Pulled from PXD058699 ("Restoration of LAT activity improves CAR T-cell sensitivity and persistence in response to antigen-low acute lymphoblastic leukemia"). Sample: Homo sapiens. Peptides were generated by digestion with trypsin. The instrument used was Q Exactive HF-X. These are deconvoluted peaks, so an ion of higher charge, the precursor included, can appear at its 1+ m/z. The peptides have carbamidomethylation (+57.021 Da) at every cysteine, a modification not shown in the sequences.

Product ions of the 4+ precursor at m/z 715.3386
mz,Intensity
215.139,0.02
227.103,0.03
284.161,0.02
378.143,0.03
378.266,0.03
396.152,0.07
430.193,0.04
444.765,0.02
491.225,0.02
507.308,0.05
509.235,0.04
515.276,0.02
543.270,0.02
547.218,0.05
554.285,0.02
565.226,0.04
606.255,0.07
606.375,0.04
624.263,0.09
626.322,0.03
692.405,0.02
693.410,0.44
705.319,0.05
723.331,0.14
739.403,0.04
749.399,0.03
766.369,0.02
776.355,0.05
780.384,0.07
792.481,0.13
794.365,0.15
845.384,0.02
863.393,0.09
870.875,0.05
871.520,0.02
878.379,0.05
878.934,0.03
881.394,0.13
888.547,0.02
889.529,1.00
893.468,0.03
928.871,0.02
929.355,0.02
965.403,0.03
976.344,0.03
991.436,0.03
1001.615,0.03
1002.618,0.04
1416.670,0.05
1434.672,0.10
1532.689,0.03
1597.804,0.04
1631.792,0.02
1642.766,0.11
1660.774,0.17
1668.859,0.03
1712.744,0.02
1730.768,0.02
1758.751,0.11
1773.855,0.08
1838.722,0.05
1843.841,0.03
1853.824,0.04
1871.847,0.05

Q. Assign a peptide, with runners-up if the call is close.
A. EEHLDVASPDK[+4.0251]AS[+79.9663]S[+79.9663]PELPVSVENIK[+4.0251] (0.85); or EEHLDVAS[+79.9663]PDK[+4.0251]ASS[+79.9663]PELPVSVENIK[+4.0251] (0.10)
The doubt is over which residue is modified.

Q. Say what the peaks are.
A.
mz,ion
378.27,y3
507.31,y4
606.38,y5
693.41,y6
792.48,y7
889.53,y8
1002.62,y9
396.15,b3
509.24,b4
624.26,b5
723.33,b6
794.37,b7
881.39,b8
928.87,b16++
871.52,y8-H2O
378.14,b3-H2O
491.23,b4-H2O
606.26,b5-H2O
705.32,b6-H2O
776.36,b7-H2O
863.39,b8-H2O
1758.75,b16-H3PO4
1838.72,b16-H2O
1871.85,b17-H3PO4
766.37,a7
227.10,internal-PE
284.16,internal-PVS
430.19,internal-SVEN

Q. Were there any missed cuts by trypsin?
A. Missed cleavages: none.